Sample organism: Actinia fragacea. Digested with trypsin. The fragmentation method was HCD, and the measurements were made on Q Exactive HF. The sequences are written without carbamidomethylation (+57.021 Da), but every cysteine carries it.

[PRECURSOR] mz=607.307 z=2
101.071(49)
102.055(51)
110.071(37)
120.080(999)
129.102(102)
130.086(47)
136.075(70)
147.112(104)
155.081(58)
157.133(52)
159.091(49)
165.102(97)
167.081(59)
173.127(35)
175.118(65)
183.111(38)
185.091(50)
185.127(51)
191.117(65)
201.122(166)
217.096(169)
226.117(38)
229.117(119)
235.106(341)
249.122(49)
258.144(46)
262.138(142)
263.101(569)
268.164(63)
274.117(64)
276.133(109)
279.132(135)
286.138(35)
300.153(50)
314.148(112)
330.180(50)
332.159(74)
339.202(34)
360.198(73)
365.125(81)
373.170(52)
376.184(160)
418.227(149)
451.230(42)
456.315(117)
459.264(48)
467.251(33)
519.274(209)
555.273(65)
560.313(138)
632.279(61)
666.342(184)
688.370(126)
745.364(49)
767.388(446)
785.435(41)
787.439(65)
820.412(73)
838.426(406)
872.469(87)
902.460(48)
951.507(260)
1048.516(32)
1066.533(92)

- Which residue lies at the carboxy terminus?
  That is lysine (K).

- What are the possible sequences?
  FDLATFTGVDK (0.99)

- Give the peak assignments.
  {"imm F": 120.08, "y1-H2O": 129.10, "y1-NH3": 130.09, "y1": 147.11, "internal-LA-CO": 157.13, "internal-LA": 185.13, "internal-DL-CO": 201.12, "internal-DL": 229.12, "a2": 235.11, "internal-TF": 249.12, "internal-TGV": 258.14, "y2": 262.14, "b2": 263.10, "internal-DLA": 300.15, "internal-TGVD": 373.17, "b3": 376.18, "y4": 418.23, "y9-H2O 2+": 467.25, "y5": 519.27, "y6": 666.34, "y7": 767.39, "y8-H2O": 820.41, "y8": 838.43, "y9": 951.51, "y10-H2O": 1048.52, "y10": 1066.53}

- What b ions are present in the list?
  b2 and b3.